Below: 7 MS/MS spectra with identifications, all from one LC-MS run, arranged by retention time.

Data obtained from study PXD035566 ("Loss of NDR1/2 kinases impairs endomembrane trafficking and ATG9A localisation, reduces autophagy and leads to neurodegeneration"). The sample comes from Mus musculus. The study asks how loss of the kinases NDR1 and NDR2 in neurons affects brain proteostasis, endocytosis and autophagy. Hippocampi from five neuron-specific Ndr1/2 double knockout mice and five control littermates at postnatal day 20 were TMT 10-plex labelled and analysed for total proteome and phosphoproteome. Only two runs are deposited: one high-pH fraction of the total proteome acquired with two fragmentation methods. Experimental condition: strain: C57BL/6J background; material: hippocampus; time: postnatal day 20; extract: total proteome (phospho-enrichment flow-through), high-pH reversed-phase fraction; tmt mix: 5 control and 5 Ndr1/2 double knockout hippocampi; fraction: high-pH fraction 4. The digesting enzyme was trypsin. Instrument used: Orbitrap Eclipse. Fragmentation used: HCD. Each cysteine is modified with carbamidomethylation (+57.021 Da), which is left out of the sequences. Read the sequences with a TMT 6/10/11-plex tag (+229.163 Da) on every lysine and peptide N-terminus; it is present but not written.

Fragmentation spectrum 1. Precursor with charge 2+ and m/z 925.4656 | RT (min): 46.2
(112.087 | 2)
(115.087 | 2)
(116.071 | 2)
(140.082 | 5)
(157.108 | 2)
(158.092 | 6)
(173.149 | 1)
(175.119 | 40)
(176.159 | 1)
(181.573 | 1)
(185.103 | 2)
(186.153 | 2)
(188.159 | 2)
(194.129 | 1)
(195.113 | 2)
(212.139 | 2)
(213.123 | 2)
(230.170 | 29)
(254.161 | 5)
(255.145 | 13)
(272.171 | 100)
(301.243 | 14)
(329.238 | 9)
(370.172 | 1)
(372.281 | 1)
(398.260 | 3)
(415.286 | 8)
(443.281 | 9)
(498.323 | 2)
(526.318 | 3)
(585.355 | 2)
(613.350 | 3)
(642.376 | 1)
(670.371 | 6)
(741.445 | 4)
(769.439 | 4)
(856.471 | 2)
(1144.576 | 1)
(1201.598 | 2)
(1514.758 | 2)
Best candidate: VNM[+15.9949]SGVSSSNGVVDPR
Conf.: very likely
PTMs: oxidation on M3 | Monoisotopic mass: 1848.9203 Da | Precursor mass error: -2.0 ppm
Ion assignments:
| m/z | ion |
|---|---|
| 272.171 | y2 |
| 175.119 | y1 |
| 230.170 | intact tag |
| 301.243 | a1 |
| 255.145 | y2-NH3 |
| 443.281 | b2 |
| 329.238 | b1 |
| 415.286 | a2 |
| 670.371 | b5-CH4SO |
| 158.092 | y1-NH3 |
| 254.161 | y2-H2O |
| 769.439 | b6-CH4SO |
| 613.350 | b4-CH4SO |
| 526.318 | b3-CH4SO |
| 856.471 | b7-CH4SO |
| 1514.758 | b14-CH4SO |
| 1201.598 | b11-CH4SO |
| 112.087 | immonium R-NH3 |
| 157.108 | y1-H2O |
| 370.172 | y3-NH3 |
| 1144.576 | b10-CH4SO |

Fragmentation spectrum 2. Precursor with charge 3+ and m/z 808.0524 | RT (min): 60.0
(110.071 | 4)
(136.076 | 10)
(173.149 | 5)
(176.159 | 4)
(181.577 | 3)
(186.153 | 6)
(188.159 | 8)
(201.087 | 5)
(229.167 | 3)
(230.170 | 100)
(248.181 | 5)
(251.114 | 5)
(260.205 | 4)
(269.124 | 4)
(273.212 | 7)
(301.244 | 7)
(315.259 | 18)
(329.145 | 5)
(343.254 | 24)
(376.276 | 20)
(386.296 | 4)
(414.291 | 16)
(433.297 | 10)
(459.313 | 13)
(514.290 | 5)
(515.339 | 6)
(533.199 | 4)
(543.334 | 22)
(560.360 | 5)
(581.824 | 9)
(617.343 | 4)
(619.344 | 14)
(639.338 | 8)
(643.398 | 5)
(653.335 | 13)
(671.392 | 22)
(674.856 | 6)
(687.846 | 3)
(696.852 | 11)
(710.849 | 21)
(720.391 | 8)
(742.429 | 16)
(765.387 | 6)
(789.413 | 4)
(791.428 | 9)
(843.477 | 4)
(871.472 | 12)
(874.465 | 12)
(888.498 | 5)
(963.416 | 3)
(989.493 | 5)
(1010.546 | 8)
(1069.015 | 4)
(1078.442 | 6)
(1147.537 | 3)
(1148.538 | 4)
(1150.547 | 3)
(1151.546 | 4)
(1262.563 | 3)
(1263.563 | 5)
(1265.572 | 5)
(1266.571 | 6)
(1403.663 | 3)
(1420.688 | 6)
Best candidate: LAEQAERYDDM[+15.9949]ATCM[+15.9949]K
Conf.: near certain
PTMs: oxidation on M11 and oxidation on M15 | Monoisotopic mass: 2421.1380 Da | Precursor mass error: -1.1 ppm | Protein match: 14-3-3 protein theta (Ywhaq, P68254) | Protein's organism: Mus musculus
Ion assignments:
| m/z | ion |
|---|---|
| 230.170 | intact tag |
| 343.254 | b1 |
| 543.334 | b3 |
| 671.392 | b4 |
| 710.849 | b10 2+ |
| 376.276 | y1 |
| 315.259 | a1 |
| 414.291 | b2 |
| 742.429 | b5 |
| 619.344 | y3-CH4SO |
| 653.335 | b9 2+ |
| 459.313 | y2-CH4SO |
| 871.472 | b6 |
| 136.076 | immonium Y |
| 791.428 | y5-CH4SO |
| 1010.546 | b7-NH3 |
| 720.391 | y4-CH4SO |
| 515.339 | a3 |
| 1420.688 | b10 |
| 514.290 | b7 2+ |
| 643.398 | a4 |
| 329.145 | internal AEQ |
| 843.477 | a6 |
| 386.296 | a2 |
| 1403.663 | b10-NH3 |

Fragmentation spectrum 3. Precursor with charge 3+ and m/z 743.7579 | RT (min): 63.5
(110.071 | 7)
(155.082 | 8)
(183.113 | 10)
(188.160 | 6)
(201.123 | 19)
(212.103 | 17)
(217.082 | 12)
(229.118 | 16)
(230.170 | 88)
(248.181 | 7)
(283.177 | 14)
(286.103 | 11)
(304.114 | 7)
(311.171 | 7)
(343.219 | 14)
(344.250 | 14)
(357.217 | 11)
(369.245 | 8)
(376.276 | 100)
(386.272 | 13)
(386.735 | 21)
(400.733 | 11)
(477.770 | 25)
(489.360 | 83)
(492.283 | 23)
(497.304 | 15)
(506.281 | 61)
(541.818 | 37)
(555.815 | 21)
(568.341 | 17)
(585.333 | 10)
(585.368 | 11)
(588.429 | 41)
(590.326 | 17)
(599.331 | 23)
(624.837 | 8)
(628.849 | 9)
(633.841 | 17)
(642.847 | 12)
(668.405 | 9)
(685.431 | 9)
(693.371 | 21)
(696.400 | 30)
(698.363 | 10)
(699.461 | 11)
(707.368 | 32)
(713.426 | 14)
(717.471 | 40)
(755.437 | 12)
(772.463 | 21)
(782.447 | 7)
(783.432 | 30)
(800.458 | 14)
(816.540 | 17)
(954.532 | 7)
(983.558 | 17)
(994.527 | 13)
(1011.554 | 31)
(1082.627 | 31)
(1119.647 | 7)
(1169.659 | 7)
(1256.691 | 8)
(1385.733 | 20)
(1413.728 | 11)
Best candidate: RQAQSPGGVSSEVEVLK
Conf.: near certain
PTMs: only the fixed ones | Monoisotopic mass: 2228.2530 Da | Precursor mass error: -0.5 ppm | Protein match: Liprin-alpha-3 (Ppfia3, P60469) | Protein's organism: Mus musculus
Ion assignments:
| m/z | ion |
|---|---|
| 376.276 | y1 |
| 230.170 | intact tag |
| 489.360 | y2 |
| 506.281 | b8 2+ |
| 588.429 | y3 |
| 717.471 | y4 |
| 707.368 | b12 2+ |
| 1011.554 | b8 |
| 783.432 | b5-NH3 |
| 696.400 | b4-NH3 |
| 477.770 | b7 2+ |
| 599.331 | b10 2+ |
| 555.815 | b9 2+ |
| 772.463 | a5 |
| 1385.733 | a12 |
| 201.123 | internal EV-CO |
| 590.326 | b10-H2O 2+ |
| 816.540 | y5 |
| 212.103 | internal PGG |
| 983.558 | a8 |
| 568.341 | b3-NH3 |
| 633.841 | b11-H2O 2+ |
| 229.118 | internal EV |
| 497.304 | b2-NH3 |
| 800.458 | b5 |
| 713.426 | b4 |
| 994.527 | b8-NH3 |
| 386.272 | b1 |
| 217.082 | internal SE |
| 642.847 | b11 2+ |
| 585.368 | b3 |
| 286.103 | internal SSE-H2O |
| 357.217 | b4 2+ |
| 400.733 | b5 2+ |
| 1413.728 | b12 |
| 699.461 | y4-H2O |
| 698.363 | b12-H2O 2+ |
| 685.431 | a4 |
| 155.082 | internal PG |
| 304.114 | internal SSE |
| 1119.647 | y8 |
| 782.447 | b5-H2O |
| 311.171 | internal PGGV |
| 954.532 | b7 |

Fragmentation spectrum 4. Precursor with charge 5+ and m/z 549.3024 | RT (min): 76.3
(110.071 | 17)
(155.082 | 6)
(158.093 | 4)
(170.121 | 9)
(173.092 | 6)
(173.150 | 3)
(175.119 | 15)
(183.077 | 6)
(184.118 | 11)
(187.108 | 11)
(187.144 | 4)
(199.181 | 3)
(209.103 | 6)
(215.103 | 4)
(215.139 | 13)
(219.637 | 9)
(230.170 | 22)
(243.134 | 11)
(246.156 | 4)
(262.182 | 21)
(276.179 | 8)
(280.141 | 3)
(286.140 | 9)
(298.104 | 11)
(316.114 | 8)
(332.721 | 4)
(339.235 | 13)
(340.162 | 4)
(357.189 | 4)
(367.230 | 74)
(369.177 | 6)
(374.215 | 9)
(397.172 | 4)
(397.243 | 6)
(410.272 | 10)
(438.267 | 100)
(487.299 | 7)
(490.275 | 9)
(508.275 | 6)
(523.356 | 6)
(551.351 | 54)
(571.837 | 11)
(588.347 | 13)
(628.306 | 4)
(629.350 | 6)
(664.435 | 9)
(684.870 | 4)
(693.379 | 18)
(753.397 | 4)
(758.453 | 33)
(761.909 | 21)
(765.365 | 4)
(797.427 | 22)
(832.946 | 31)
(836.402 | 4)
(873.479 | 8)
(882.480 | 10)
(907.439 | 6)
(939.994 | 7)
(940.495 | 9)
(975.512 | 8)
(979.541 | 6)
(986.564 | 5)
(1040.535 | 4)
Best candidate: HALLEADVAAHQDRIDGITIQAR
Conf.: near certain
PTMs: only the fixed ones | Monoisotopic mass: 2741.4776 Da | Precursor mass error: -0.7 ppm | Protein match: Spectrin alpha chain, non-erythrocytic 1 (Sptan1, P16546) | Protein's organism: Mus musculus
Ion assignments:
| m/z | ion |
|---|---|
| 438.267 | b2 |
| 367.230 | b1 |
| 551.351 | b3 |
| 758.453 | y7 |
| 832.946 | y15 2+ |
| 797.427 | y14 2+ |
| 230.170 | intact tag |
| 761.909 | y13 2+ |
| 693.379 | y12 2+ |
| 110.071 | immonium H |
| 175.119 | y1 |
| 215.139 | internal IT |
| 588.347 | y5 |
| 339.235 | a1 |
| 571.837 | y10 2+ |
| 298.104 | internal EAD-H2O |
| 243.134 | internal LE |
| 187.108 | internal DV-CO |
| 184.118 | b1 2+ |
| 410.272 | a2 |
| 882.480 | y16 2+ |
| 940.495 | y17 2+ 13C |
| 374.215 | y3 |
| 286.140 | internal ADV |
| 219.637 | b2 2+ |
| 490.275 | b7 2+ |
| 664.435 | b4 |
| 873.479 | y8 |
| 276.179 | b3 2+ |
| 316.114 | internal EAD |
| 975.512 | y18 2+ |
| 487.299 | y4 |
| 939.994 | y17 2+ |
| 508.275 | y13 3+ |
| 209.103 | internal AH |
| 523.356 | a3 |
| 629.350 | y11 2+ |
| 979.541 | b7 |
| 397.243 | b5 2+ |
| 986.564 | y9 |
| 187.144 | internal IT-CO |
| 246.156 | y2 |
| 158.093 | y1-NH3 |
| 215.103 | internal DV |
| 753.397 | y13-NH3 2+ |
| 357.189 | y3-NH3 |
| 332.721 | b4 2+ |
| 684.870 | y12-NH3 2+ |
| 280.141 | internal AAH |

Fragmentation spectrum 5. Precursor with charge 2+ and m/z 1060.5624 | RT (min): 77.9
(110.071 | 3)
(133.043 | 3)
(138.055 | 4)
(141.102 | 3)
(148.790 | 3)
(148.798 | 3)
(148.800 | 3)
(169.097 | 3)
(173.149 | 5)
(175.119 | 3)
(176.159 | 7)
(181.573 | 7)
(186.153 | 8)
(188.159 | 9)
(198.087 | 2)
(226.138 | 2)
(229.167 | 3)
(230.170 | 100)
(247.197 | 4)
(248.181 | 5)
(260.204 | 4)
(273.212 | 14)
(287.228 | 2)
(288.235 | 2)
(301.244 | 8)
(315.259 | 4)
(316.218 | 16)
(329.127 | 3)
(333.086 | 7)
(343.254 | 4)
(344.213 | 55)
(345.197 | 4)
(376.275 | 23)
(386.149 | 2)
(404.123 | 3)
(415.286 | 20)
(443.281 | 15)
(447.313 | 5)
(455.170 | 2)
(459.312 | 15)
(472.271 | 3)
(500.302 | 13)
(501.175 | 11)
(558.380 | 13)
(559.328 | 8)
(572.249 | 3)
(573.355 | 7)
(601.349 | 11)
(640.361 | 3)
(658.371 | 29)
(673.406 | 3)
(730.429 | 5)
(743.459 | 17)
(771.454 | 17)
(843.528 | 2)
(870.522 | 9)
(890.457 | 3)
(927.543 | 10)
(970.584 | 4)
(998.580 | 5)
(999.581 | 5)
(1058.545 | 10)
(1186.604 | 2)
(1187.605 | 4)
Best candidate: NVGTGLVGAPACGDVM[+15.9949]K
Conf.: near certain
PTMs: oxidation on M16 | Monoisotopic mass: 2119.1171 Da | Precursor mass error: -3.3 ppm | Protein match: Iron-sulfur cluster assembly enzyme ISCU (Iscu, Q9D7P6) | Protein's organism: Mus musculus
Ion assignments:
| m/z | ion |
|---|---|
| 230.170 | intact tag |
| 344.213 | b1 |
| 658.371 | b5 |
| 376.275 | y1 |
| 415.286 | a2 |
| 743.459 | a6 |
| 771.454 | b6 |
| 316.218 | a1 |
| 459.312 | y2-CH4SO |
| 443.281 | b2 |
| 558.380 | y3-CH4SO |
| 500.302 | b3 |
| 601.349 | b4 |
| 501.175 | internal PACGD |
| 1058.545 | y8-CH4SO |
| 927.543 | b8 |
| 870.522 | b7 |
| 333.086 | internal CGD |
| 573.355 | a4 |
| 999.581 | b9 13C |
| 730.429 | y5-CH4SO |
| 998.580 | b9 |
| 970.584 | a9 |
| 329.127 | internal PAC |
| 673.406 | y4-CH4SO |
| 890.457 | y6-CH4SO |
| 404.123 | internal ACGD |
| 640.361 | b5-H2O |
| 133.043 | immonium C(cam) |
| 386.149 | internal PACG |
| 1186.604 | y10-CH4SO |

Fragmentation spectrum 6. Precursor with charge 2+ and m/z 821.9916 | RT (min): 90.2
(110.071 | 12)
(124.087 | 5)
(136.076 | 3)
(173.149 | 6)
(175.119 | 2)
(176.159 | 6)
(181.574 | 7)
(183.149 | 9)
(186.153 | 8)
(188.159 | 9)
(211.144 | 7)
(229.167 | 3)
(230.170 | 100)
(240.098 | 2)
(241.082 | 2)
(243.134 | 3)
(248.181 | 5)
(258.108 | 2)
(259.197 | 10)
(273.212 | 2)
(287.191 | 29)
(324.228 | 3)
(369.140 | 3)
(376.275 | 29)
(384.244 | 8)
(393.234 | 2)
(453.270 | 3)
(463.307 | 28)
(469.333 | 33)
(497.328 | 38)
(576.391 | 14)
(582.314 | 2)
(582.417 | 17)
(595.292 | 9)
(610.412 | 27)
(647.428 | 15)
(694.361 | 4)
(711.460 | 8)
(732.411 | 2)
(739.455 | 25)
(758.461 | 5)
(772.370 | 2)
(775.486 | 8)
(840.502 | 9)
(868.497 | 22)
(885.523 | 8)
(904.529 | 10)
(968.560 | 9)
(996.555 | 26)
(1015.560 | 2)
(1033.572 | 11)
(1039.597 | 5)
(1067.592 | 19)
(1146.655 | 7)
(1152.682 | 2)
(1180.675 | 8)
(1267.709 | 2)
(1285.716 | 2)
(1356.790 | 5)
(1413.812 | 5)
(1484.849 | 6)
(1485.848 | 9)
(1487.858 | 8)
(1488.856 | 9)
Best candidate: GPLLEEQALSK
Conf.: near certain
PTMs: only the fixed ones | Monoisotopic mass: 1641.9707 Da | Precursor mass error: -1.3 ppm | Protein match: Protein FAM98B (Fam98b, Q80VD1) | Protein's organism: Mus musculus
Ion assignments:
| m/z | ion |
|---|---|
| 230.170 | intact tag |
| 497.328 | b3 |
| 469.333 | a3 |
| 287.191 | b1 |
| 376.275 | y1 |
| 463.307 | y2 |
| 610.412 | b4 |
| 996.555 | b7 |
| 739.455 | b5 |
| 868.497 | b6 |
| 1067.592 | b8 |
| 582.417 | a4 |
| 647.428 | y4 |
| 576.391 | y3 |
| 1033.572 | y7 |
| 904.529 | y6 |
| 259.197 | a1 |
| 968.560 | a7 |
| 183.149 | internal PL-CO |
| 840.502 | a6 |
| 775.486 | y5 |
| 711.460 | a5 |
| 1180.675 | b9 |
| 384.244 | b2 |
| 211.144 | internal PL |
| 1146.655 | y8 |
| 1039.597 | a8 |
| 1356.790 | y10 |
| 758.461 | y5-NH3 |
| 324.228 | internal PLL |
| 453.270 | internal PLLE |
| 243.134 | internal LE |
| 582.314 | internal PLLEE |
| 240.098 | internal EQ-H2O |
| 1267.709 | b10 |
| 1015.560 | y7-H2O |
| 258.108 | internal EQ |
| 1152.682 | a9 |

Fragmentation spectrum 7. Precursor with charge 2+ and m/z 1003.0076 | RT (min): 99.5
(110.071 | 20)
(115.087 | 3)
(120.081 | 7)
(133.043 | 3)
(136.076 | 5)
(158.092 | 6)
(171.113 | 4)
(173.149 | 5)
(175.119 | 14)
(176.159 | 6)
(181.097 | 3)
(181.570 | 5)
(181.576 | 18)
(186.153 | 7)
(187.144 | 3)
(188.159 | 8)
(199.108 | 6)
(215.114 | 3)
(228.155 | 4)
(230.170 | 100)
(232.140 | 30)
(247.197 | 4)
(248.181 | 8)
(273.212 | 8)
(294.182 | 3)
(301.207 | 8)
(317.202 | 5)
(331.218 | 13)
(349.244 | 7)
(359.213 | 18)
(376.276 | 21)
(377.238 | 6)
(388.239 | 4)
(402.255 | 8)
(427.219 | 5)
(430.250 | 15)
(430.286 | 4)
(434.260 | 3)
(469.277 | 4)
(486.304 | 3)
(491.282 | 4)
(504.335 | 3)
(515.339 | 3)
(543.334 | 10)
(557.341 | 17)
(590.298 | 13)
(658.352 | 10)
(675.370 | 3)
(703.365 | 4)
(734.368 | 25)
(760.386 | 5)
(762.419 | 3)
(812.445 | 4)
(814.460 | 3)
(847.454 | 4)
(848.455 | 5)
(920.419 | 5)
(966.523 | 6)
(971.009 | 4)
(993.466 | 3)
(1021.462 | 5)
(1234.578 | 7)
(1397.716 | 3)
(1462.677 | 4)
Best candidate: EALCGCTVNIPTIDGR
Conf.: near certain
PTMs: only the fixed ones | Monoisotopic mass: 2003.9971 Da | Precursor mass error: +1.7 ppm | Protein match: DnaJ homolog subfamily B member 5 (Dnajb5, O89114) | Protein's organism: Mus musculus
Ion assignments:
| m/z | ion |
|---|---|
| 230.170 | intact tag |
| 232.140 | y2 |
| 359.213 | b1 |
| 430.250 | b2 |
| 175.119 | y1 |
| 331.218 | a1 |
| 543.334 | b3 |
| 658.352 | y6 |
| 402.255 | a2 |
| 1234.578 | b9 |
| 158.092 | y1-NH3 |
| 920.419 | b6 |
| 760.386 | b5 |
| 1021.462 | b7 |
| 427.219 | internal PTID |
| 703.365 | b4 |
| 1462.677 | y13 |
| 515.339 | a3 |
| 133.043 | immonium C(cam) |
| 993.466 | a7 |
| 675.370 | a4 |
| 215.114 | y2-NH3 |
Probably co-isolated: FGGQDIFM[+15.9949]TEEQK/2 at m/z 1002.51, with y1 376.276, b2 434.260, b3 491.282, y2 504.335, b5 734.368, y4 762.419, b6 847.454